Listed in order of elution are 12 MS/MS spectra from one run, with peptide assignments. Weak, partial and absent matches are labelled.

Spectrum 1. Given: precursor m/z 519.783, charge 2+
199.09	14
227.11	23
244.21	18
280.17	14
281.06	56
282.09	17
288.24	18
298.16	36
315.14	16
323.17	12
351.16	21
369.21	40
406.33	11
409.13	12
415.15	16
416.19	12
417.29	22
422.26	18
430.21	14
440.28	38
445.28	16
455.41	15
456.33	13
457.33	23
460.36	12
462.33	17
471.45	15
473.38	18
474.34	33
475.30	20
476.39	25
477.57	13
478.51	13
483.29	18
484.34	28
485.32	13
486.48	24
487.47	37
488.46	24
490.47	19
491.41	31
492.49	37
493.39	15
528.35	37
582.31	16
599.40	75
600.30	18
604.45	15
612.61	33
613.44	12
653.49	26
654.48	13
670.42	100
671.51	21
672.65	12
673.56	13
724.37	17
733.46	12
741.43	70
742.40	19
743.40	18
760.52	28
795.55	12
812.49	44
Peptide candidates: {"[Delta:H(2)C(2)]-EAAAAAAAAAPK": "70%"}
Peaks accounted for:
| m/z | ion |
|---|---|
| 199.09 | a2 |
| 227.11 | b2 |
| 244.21 | y2 |
| 280.17 | b3-H2O |
| 298.16 | b3 |
| 315.14 | y3 |
| 351.16 | b4-H2O |
| 369.21 | b4 |
| 422.26 | b5-H2O |
| 440.28 | b5 |
| 457.33 | y5 |
| 528.35 | y6 |
| 582.31 | b7 |
| 599.40 | y7 |
| 600.30 | y7 13C |
| 670.42 | y8 |
| 671.51 | y8 13C |
| 724.37 | b9 |
| 741.43 | y9 |
| 742.40 | y9 13C |
| 812.49 | y10 |

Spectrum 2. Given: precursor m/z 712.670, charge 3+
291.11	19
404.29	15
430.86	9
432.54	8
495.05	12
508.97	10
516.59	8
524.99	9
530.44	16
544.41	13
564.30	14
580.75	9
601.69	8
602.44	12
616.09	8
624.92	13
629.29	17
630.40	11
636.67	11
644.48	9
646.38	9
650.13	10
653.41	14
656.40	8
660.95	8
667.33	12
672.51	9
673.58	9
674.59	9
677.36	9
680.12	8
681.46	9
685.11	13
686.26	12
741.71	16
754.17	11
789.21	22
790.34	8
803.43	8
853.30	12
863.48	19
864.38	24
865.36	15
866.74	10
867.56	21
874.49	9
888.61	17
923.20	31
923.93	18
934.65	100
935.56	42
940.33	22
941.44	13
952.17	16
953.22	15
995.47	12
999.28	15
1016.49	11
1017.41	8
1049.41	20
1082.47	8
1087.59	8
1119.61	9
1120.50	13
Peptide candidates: {"MREIVC[Carbamidomethyl]VQAGQC[Carbamidomethyl]GN[Deamidated]QIGSK": "40%", "MREIVC[Carbamidomethyl]VQAGQC[Carbamidomethyl]GNQ[Deamidated]IGSK": "40%", "MREIVC[Carbamidomethyl]VQAGQ[Deamidated]C[Carbamidomethyl]GNQIGSK": "15%"}
Peaks accounted for for the leading candidate:
| m/z | ion |
|---|---|
| 291.11 | y3 |
| 404.29 | y4 |
| 508.97 | b8 2+ |
| 544.41 | b9 2+ |
| 624.92 | y12 2+ |
| 629.29 | b5 |
| 674.59 | y13 2+ |
| 864.38 | y8 |
| 865.36 | y8 13C |
| 923.20 | b16 2+ |
| 952.17 | b17 2+ |
| 995.47 | b18 2+ |
| 1016.49 | b8 |
| 1017.41 | b8 13C |
| 1049.41 | y10 |
| 1087.59 | b9 |
| 1120.50 | y11 |

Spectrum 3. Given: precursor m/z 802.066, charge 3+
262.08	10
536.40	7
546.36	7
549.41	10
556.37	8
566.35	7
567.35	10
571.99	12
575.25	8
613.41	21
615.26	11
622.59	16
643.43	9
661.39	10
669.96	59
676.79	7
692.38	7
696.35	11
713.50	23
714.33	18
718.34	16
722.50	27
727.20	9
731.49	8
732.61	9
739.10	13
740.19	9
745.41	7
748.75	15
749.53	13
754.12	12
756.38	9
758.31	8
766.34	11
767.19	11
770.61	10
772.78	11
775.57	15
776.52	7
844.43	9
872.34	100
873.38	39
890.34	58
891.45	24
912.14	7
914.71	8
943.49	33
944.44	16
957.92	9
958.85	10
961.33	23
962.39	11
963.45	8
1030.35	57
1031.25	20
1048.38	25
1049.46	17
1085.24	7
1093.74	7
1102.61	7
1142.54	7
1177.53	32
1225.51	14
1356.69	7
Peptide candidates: {"VTSTENIVQVATISAN[Deamidated]GDEELGR": "90%"}
Matched intensity: 57%
Residues whose order the peaks leave open: V1-T2, S3-I7, Q9-V10, N16-G17, D18-E20, L21-R23
Peaks accounted for:
| m/z | ion |
|---|---|
| 536.40 | b10 2+ |
| 571.99 | b11 2+ |
| 613.41 | b12-H2O 2+ |
| 615.26 | b6-NH3 |
| 622.59 | b12 2+ |
| 669.96 | b13-H2O 2+ |
| 713.50 | b14-H2O 2+ |
| 718.34 | y6 |
| 722.50 | b14 2+ |
| 745.41 | b7 |
| 758.31 | y7-NH3 |
| 844.43 | b8 |
| 872.34 | y8-H2O |
| 873.38 | y8-H2O 13C |
| 890.34 | y8 |
| 891.45 | y8 13C |
| 961.33 | y9 |
| 962.39 | y9 13C |
| 1030.35 | b20 2+ |
| 1048.38 | y10 |
| 1049.46 | y10 13C |
| 1093.74 | y21-H2O 2+ |
| 1102.61 | y21 2+ |
| 1142.54 | b11 |
| 1356.69 | b13 |

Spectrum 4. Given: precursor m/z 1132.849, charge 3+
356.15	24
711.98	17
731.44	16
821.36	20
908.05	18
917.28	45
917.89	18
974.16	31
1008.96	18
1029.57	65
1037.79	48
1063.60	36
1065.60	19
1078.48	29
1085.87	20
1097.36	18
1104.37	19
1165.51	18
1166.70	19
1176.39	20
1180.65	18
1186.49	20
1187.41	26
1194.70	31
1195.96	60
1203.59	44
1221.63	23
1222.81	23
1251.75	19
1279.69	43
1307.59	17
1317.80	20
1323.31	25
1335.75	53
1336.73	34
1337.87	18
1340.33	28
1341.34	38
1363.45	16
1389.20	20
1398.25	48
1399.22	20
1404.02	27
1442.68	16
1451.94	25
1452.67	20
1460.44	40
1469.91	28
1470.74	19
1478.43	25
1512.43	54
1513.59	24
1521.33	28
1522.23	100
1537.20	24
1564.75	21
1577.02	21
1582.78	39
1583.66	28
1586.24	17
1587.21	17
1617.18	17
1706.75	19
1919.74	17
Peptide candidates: {"[Delta:H(2)C(2)]-EAESC[Carbamidomethyl]DC[Carbamidomethyl]LQGFQIC[Carbamidomethyl]HSLGGGTGSGMGTLLISK": "40%"}
Peaks accounted for:
| m/z | ion |
|---|---|
| 356.15 | b3 |
| 731.44 | y7 |
| 908.05 | y19-H2O 2+ |
| 917.28 | y19 2+ |
| 1037.79 | y21 2+ |
| 1063.60 | y11 |
| 1176.39 | b10 |
| 1194.70 | y24-H2O 2+ |
| 1195.96 | b22 2+ |
| 1203.59 | y24 2+ |
| 1221.63 | y13 |
| 1317.80 | y15-H2O |
| 1323.31 | b11 |
| 1335.75 | y15 |
| 1336.73 | y15 13C |
| 1340.33 | y26 2+ |
| 1404.02 | b27-NH3 2+ or b27-H2O 2+ |
| 1512.43 | y29-H2O 2+ |
| 1521.33 | y29 2+ |
| 1564.75 | b13 |
| 1617.18 | b31-NH3 2+ or b31-H2O 2+ |
| 1706.75 | b14-H2O |

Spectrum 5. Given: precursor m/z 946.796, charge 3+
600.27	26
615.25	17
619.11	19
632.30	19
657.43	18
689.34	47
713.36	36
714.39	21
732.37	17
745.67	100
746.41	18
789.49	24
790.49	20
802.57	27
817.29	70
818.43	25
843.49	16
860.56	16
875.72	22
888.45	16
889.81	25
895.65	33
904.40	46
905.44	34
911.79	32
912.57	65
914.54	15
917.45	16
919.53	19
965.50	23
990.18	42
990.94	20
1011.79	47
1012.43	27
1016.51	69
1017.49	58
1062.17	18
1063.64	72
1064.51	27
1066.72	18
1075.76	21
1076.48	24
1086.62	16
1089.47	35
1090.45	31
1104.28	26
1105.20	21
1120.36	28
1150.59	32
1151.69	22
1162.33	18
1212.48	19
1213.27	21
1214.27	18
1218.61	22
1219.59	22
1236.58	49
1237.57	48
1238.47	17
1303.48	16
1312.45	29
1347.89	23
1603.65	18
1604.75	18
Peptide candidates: {"[Delta:H(2)C(2)]-AGPYGQIFRPDNFIFGQSGAGNNWAK": "80%"}
Peaks accounted for:
| m/z | ion |
|---|---|
| 600.27 | b6 |
| 615.25 | y5-NH3 or b11 2+ |
| 632.30 | y5 |
| 689.34 | y6 |
| 713.36 | b7 |
| 714.39 | b7 13C |
| 745.67 | b13 2+ |
| 817.29 | y8 |
| 818.43 | y8 13C |
| 875.72 | b15 2+ |
| 904.40 | y9 |
| 905.44 | y9 13C |
| 911.79 | y17 2+ |
| 914.54 | y25 3+ |
| 990.18 | y18 2+ |
| 1011.79 | b18 2+ |
| 1016.51 | b9 |
| 1063.64 | y19 2+ |
| 1066.72 | b20-H2O 2+ |
| 1075.76 | b20 2+ |
| 1089.47 | y11 |
| 1104.28 | b21 2+ |
| 1120.36 | y20 2+ |
| 1212.48 | y22 2+ |
| 1236.58 | y12 |
| 1237.57 | y12 13C |

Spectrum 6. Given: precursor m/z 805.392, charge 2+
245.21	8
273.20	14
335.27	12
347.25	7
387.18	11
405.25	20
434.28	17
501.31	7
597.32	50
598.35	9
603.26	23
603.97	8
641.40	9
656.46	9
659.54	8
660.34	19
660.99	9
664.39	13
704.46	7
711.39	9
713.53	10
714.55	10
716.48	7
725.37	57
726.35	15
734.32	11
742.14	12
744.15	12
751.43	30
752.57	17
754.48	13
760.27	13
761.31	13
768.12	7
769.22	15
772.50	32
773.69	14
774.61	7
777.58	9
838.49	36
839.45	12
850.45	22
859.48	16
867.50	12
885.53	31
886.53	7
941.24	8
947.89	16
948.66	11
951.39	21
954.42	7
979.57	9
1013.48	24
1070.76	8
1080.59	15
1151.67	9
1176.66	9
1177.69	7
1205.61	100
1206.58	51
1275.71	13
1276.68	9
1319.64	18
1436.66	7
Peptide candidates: {"[Acetyl]-TFNPEEVSSMVLSK": "65%"}
Peaks accounted for:
| m/z | ion |
|---|---|
| 273.20 | b2-H2O |
| 347.25 | y3 |
| 387.18 | b3-H2O |
| 405.25 | b3 |
| 603.26 | a5 |
| 660.34 | y12 2+ |
| 664.39 | y6 |
| 734.32 | y7-NH3 or y13 2+ |
| 751.43 | y7 |
| 752.57 | y7 13C |
| 760.27 | b6 |
| 850.45 | y8 |
| 859.48 | b7 |
| 979.57 | y9 |
| 1205.61 | y11 |
| 1206.58 | y11 13C |
| 1319.64 | y12 |

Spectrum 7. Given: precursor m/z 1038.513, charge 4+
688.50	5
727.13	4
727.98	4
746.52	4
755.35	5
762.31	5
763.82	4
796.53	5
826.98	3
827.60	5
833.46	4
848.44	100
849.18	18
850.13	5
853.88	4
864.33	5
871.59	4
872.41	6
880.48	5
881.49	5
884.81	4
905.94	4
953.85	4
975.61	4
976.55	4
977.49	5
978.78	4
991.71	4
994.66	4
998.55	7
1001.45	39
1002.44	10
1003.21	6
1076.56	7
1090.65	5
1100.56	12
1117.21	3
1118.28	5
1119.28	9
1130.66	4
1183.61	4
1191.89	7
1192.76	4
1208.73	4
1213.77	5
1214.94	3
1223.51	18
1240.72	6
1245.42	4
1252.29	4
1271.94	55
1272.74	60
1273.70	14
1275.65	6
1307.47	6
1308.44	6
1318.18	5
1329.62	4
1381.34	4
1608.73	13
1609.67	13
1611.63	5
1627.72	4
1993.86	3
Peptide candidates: {"KYGQDAVNVGDEGGFAPPITDIN[Deamidated]EPLPILM[Oxidation]EAIEQAGHK": "40%", "KYGQDAVNVGDEGGFAPPITDINEPLPILM[Oxidation]EAIEQ[Deamidated]AGHK": "25%"}
Peaks accounted for for the leading candidate:
| m/z | ion |
|---|---|
| 762.31 | b7 |
| 848.44 | y23 3+ or a8 |
| 975.61 | b9 |
| 976.55 | b9 13C |
| 1223.51 | y22 2+ |
| 1271.94 | y23 2+ |
| 1381.34 | y25 2+ |
| 1608.73 | b16 |
| 1609.67 | b16 13C |

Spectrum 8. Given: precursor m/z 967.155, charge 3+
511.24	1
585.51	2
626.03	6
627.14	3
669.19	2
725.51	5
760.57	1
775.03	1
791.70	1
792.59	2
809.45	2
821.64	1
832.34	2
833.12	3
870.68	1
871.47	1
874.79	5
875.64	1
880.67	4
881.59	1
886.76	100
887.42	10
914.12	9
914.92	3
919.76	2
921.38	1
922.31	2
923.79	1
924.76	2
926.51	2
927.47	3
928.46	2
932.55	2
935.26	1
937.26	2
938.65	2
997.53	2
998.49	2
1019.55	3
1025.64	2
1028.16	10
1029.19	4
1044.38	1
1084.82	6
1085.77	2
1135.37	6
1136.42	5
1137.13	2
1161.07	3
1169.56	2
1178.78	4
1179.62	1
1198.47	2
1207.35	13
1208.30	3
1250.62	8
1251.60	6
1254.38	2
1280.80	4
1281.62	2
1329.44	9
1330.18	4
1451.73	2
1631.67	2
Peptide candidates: no confident match

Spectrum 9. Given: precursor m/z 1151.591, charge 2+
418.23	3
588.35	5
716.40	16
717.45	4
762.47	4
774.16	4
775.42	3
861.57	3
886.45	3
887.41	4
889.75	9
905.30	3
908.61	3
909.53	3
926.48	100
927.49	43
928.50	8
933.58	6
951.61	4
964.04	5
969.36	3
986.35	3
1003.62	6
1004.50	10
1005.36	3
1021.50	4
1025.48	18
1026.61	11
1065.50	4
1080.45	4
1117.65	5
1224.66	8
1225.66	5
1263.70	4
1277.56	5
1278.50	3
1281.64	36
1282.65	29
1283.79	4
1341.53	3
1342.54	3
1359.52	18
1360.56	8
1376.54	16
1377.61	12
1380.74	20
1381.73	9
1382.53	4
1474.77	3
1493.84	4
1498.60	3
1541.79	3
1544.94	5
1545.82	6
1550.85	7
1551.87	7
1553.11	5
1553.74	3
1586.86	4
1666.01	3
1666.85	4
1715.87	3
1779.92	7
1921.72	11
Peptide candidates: {"NNFFGGN[Deamidated]GIVGAQVPIGAGLGWR": "98%"}
Matched intensity: 77%
Organism: Trypanosoma cruzi
Residues whose order the peaks leave open: N1-F3, A12-Q13, P15-I16, G17-A18, G19-L20, G21-R23
Peaks accounted for:
| m/z | ion |
|---|---|
| 418.23 | y3 |
| 588.35 | y5 |
| 716.40 | y7 |
| 717.45 | y7 13C |
| 905.30 | b9-NH3 |
| 909.53 | y9-NH3 |
| 926.48 | y9 |
| 927.49 | y9 13C |
| 964.04 | y20 2+ |
| 1004.50 | b10-NH3 |
| 1005.36 | b10-NH3 13C |
| 1021.50 | b10 |
| 1025.48 | y10 |
| 1026.61 | y10 13C |
| 1224.66 | y12 |
| 1225.66 | y12 13C |
| 1263.70 | y13-H2O |
| 1277.56 | b13 |
| 1278.50 | b13 13C |
| 1281.64 | y13 |
| 1282.65 | y13 13C |
| 1359.52 | b14-NH3 |
| 1360.56 | b14-NH3 13C |
| 1376.54 | b14 |
| 1377.61 | b14 13C |
| 1380.74 | y14 |
| 1381.73 | y14 13C |
| 1493.84 | y15 |
| 1550.85 | y16 |
| 1551.87 | y16 13C |
| 1586.86 | b16 |
| 1666.01 | y17 |
| 1666.85 | y17 13C |
| 1779.92 | y19 |

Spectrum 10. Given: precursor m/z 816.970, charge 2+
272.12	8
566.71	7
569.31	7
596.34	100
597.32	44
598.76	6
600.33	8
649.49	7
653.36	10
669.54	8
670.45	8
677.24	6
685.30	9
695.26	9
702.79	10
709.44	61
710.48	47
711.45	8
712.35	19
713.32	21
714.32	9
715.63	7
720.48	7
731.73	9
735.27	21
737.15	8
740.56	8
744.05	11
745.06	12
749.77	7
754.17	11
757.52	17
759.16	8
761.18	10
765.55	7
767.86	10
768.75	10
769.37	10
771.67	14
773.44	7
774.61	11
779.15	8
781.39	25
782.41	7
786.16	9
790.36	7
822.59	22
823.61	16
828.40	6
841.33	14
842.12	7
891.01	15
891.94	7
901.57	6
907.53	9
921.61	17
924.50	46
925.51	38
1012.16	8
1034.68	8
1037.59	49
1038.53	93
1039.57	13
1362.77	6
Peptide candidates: {"[Acetyl]-ALDGAELVLIPAGVPR": "30%"}
Peaks accounted for:
| m/z | ion |
|---|---|
| 272.12 | y2 |
| 596.34 | y6 |
| 597.32 | y6 13C |
| 709.44 | y7 |
| 712.35 | b7 |
| 822.59 | y8 |
| 921.61 | y9 |
| 924.50 | b9 |
| 1034.68 | y10 |
| 1037.59 | b10 |

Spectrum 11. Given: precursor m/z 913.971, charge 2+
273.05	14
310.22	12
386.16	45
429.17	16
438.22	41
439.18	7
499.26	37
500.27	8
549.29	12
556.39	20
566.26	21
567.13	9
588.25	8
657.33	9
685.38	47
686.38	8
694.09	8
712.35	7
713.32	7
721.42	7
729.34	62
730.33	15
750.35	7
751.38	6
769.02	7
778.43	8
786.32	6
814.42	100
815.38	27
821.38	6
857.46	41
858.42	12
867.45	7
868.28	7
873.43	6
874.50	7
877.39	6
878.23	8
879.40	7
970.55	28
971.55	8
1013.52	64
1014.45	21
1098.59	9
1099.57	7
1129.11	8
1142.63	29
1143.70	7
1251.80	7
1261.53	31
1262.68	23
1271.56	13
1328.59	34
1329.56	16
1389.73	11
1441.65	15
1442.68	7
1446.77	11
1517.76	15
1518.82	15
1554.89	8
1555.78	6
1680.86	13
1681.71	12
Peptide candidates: {"[Delta:H(2)C(2)]-VFILGEEVGQYQGAYK": "90%"}
Matched intensity: 88%
Organism: Trypanosoma cruzi
Residues whose order the peaks leave open: V1-F2, V8-G9
Peaks accounted for:
| m/z | ion |
|---|---|
| 273.05 | b2 |
| 310.22 | y2 |
| 386.16 | b3 |
| 438.22 | y4 |
| 439.18 | y4 13C |
| 499.26 | b4 |
| 500.27 | b4 13C |
| 549.29 | y5-NH3 |
| 556.39 | b5 |
| 566.26 | y5 |
| 567.13 | y5 13C |
| 657.33 | a6 |
| 685.38 | b6 |
| 686.38 | b6 13C |
| 721.42 | y13 2+ |
| 729.34 | y6 |
| 730.33 | y6 13C |
| 769.02 | y14-H2O 2+ |
| 786.32 | a7 |
| 814.42 | b7 |
| 815.38 | b7 13C |
| 857.46 | y7 |
| 858.42 | y7 13C |
| 970.55 | b9 |
| 971.55 | b9 13C |
| 1013.52 | y9 |
| 1014.45 | y9 13C |
| 1098.59 | b10 |
| 1099.57 | b10 13C |
| 1142.63 | y10 |
| 1143.70 | y10 13C |
| 1261.53 | b11 |
| 1262.68 | b11 13C |
| 1271.56 | y11 |
| 1328.59 | y12 |
| 1329.56 | y12 13C |
| 1389.73 | b12 |
| 1441.65 | y13 |
| 1442.68 | y13 13C |
| 1446.77 | b13 |
| 1517.76 | b14 |
| 1518.82 | b14 13C |
| 1554.89 | y14 |
| 1555.78 | y14 13C |
| 1680.86 | b15 |
| 1681.71 | b15 13C |

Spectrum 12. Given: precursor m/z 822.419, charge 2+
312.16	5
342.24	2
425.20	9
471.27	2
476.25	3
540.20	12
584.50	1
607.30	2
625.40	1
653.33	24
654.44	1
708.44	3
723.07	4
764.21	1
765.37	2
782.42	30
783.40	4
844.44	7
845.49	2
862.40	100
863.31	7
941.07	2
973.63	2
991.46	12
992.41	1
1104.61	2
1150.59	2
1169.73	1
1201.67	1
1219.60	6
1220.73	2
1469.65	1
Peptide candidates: {"[Formyl]-AVLIDLEPGTMDSVR": "90%"}
Matched intensity: 93%
Residues whose order the peaks leave open: A1-L3, P8-G9, D12-V14
Peaks accounted for:
| m/z | ion |
|---|---|
| 312.16 | b3 |
| 425.20 | b4 |
| 476.25 | y4 |
| 540.20 | b5 |
| 607.30 | y5 |
| 653.33 | b6 |
| 654.44 | b6 13C |
| 708.44 | y6 |
| 782.42 | b7 |
| 783.40 | b7 13C |
| 844.44 | y8-H2O |
| 845.49 | y8-H2O 13C |
| 862.40 | y8 |
| 863.31 | y8 13C |
| 973.63 | y9-H2O |
| 991.46 | y9 |
| 992.41 | y9 13C |
| 1104.61 | y10 |
| 1150.59 | b11-H2O |
| 1219.60 | y11 |
| 1220.73 | y11 13C |
| 1469.65 | b14 |

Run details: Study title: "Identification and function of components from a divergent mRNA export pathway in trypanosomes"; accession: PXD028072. The sample material stems from Trypanosoma cruzi Dm28c. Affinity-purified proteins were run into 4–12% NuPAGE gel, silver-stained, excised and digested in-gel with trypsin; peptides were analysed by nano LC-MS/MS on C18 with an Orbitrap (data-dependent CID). Experimental condition: strain: Dm28c; genotype: wild type. Peptides were generated by digestion with trypsin. Instrument for these spectra: LTQ Orbitrap XL ETD. Fragment m/z values are accurate only to about 0.5.